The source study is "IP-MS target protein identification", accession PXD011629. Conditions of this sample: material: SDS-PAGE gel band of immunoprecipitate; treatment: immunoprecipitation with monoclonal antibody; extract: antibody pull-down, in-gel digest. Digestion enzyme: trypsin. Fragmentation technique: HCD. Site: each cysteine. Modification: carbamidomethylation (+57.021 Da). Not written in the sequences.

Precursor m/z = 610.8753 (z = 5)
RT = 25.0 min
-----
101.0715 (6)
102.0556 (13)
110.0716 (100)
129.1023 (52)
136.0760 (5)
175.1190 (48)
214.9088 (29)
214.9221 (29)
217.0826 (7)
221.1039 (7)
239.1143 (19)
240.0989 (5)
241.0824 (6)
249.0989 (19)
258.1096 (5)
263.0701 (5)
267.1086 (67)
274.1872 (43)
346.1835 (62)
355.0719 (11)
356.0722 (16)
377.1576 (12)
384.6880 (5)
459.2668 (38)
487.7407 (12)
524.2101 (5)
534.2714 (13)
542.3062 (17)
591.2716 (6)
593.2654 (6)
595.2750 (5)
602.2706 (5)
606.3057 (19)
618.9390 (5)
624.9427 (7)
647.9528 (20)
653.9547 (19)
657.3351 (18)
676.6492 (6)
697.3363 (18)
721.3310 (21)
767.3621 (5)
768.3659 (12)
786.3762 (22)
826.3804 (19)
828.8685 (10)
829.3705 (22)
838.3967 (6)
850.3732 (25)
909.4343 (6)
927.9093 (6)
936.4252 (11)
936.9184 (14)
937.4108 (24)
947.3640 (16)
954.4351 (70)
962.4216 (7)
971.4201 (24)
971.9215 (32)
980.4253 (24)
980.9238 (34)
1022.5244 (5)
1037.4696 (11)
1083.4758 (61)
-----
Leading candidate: KLTDTSKDEENHEESESLQEDM[Oxidation]LGNR (confidence 0.90)
Modifications: oxidation on M22
Elemental formula: C121H196N36O54S
Theoretical neutral mass: 3049.3418 Da
Error: -0.6 ppm
Share of listed intensity explained: 43%
Bonds covered: 9 of 25
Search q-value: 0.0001
Species: Homo sapiens
Residues the ladder does not order: K1-E14, S15-E16, L18-Q19, G24-N25
Explained peaks: 175.1190 (y1 +R), 346.1835 (y3 +GN), 459.2668 (y4 +L), 606.3057 (y5 +M[Oxidation]), 721.3310 (y6 +D), 850.3732 (y7 +E), 828.8685 (b14++), 624.9427 (b16+++ +SE), 980.4253 (b17++ +S), 653.9547 (b17+++), 542.3062 (y5-CH4SO), 657.3351 (y6-CH4SO), 786.3762 (y7-CH4SO), 927.9093 (b16-H2O++), 971.4201 (b17-H2O++), 101.0715 (imm Q), 102.0556 (imm E), 110.0716 (imm H), 971.9215 (b17-H2O++ isotope), 980.9238 (b17++ isotope)